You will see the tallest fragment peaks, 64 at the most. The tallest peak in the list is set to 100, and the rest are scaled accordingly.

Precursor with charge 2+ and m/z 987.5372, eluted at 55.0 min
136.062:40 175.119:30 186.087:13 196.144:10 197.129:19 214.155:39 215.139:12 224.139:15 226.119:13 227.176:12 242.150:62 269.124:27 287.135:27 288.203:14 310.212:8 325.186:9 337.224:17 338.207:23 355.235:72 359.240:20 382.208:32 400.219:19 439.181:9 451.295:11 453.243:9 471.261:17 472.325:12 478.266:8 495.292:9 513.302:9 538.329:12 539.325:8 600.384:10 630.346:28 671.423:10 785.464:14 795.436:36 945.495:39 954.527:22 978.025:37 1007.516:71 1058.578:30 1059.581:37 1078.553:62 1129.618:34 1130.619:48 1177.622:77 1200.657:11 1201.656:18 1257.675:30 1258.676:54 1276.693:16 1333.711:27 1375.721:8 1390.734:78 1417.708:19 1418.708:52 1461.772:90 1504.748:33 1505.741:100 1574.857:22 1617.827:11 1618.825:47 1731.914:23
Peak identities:
y(1) +R 175.119
y(2) +L 288.203
y(7) 795.436
y(9) +PD 1007.516
y(10) +A 1078.553
y(11) +V 1177.622
y(12) +V 1276.693
y(13) +G 1333.711
y(14) +G 1390.734
y(15) +A 1461.772
y(16) +I 1574.857
b(2) +GQ 186.087
b(3) +T 287.135
b(4) +L 400.219
b(5) +I 513.302
y(12)-18 1258.676
b(3)-18 269.124
b(4)-18 382.208
b(5)-18 495.292
TL-18 internal 197.129
TL internal 215.139
LI internal 227.176
IAG internal 242.150
LIAG internal 355.235
Suggested sequence: GQTLIAGGVVAPDATSFTLR
P(correct): 0.99
Also possible: none
Modifications: none
Theoretical neutral mass: 1973.0582 Da
Bond coverage: 13 of 19
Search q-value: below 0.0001
Protein: THAP4-like heme-binding domain-containing protein (FRAAL3254, Q0RKQ7)
Protein positions: 124-143

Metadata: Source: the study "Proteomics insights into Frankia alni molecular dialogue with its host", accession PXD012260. Sample from Frankia alni ACN14a. Conditions of this sample: strain: ACN14a. Cleaved with trypsin. Tandem mass spectra were obtained on Q Exactive.